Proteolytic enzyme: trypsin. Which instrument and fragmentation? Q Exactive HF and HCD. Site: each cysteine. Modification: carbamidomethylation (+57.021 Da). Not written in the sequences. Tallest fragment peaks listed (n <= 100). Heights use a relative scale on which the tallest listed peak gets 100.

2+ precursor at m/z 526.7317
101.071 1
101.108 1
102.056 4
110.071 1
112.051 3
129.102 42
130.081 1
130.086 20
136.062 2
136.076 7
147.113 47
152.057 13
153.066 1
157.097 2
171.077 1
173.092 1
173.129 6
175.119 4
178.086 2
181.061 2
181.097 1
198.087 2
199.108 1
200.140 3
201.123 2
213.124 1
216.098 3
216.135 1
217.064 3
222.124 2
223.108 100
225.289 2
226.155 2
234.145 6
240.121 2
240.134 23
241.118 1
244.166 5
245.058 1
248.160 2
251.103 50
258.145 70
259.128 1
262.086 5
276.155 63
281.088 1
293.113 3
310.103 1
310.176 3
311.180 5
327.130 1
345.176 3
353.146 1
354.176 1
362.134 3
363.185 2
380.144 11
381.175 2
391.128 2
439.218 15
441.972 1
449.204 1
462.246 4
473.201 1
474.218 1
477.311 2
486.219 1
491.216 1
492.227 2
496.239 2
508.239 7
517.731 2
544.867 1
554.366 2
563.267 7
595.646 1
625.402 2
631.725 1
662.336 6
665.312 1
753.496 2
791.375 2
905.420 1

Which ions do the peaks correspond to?
m/z 101.11: imm. K
m/z 102.06: imm. E
m/z 129.10: y1-H2O+
m/z 130.09: y1-NH3+
m/z 147.11: y1+
m/z 198.09: b2-CH4SO+
m/z 216.14: y2-H2O+
m/z 234.15: y2+
m/z 245.06: b2-NH3+
m/z 262.09: b2+
m/z 327.13: b3-CH4SO+
m/z 345.18: y3-H2O+
m/z 363.19: y3+
m/z 391.13: b3+
m/z 474.22: y4-H2O+
m/z 492.23: y4+
m/z 517.73: p-H2O++
m/z 563.27: y5+
m/z 662.34: y6+
m/z 791.38: y7+
m/z 905.42: y8+

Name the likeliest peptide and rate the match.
{"M(+15.99)NEVAEESK": "almost certain, 99%"}

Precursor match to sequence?
The expected m/z is 526.7319, making the error -0.3 ppm.

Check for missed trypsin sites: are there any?
No site was missed.

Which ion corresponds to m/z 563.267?
m/z 563.267 is labelled y5+, which refers to the last 5 residues (AEESK), charge 1+.

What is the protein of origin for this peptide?
Heat shock 70 kDa protein 7, chloroplastic (HSP70-7, Q9LTX9, Arabidopsis thaliana), residues 153 to 161 (not unique: other genes encoding it, 2).